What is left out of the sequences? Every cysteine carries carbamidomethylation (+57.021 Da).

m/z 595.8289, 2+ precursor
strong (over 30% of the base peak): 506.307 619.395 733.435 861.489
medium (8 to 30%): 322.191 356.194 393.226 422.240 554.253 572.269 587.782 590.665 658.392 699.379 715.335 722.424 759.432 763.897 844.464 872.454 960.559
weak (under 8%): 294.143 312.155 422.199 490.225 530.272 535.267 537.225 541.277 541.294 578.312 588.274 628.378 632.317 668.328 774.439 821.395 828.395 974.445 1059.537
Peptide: ETVQNILAFR (99%)
Monoisotopic mass: 1189.6455 Da | Precursor mass error: -1.9 ppm | Backbone bonds with an ion: 7 of 9 | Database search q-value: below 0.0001 | Order not shown by the fragments: E1-T2, F9-R10
Explained peaks: b3-H2O = 312.155, y2 = 322.191, internal QNI = 356.194, y3 = 393.226, y4 = 506.307, b5-H2O = 554.253, b5 = 572.269, y5 = 619.395, b6-NH3 = 668.328, y6 = 733.435, y7-NH3 = 844.464, y7 = 861.489, y8 = 960.559

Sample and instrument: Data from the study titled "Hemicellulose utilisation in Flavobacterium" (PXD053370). Organism(s): Flavobacterium sp. F52. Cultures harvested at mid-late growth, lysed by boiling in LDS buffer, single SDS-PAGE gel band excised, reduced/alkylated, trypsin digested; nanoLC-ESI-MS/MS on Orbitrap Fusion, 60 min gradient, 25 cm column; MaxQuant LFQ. Sample conditions: strain: DSM2064 (UW101); material: whole cells; medium: minimal A medium with glucose. Proteolysis was carried out with trypsin. The instrument was Orbitrap Fusion.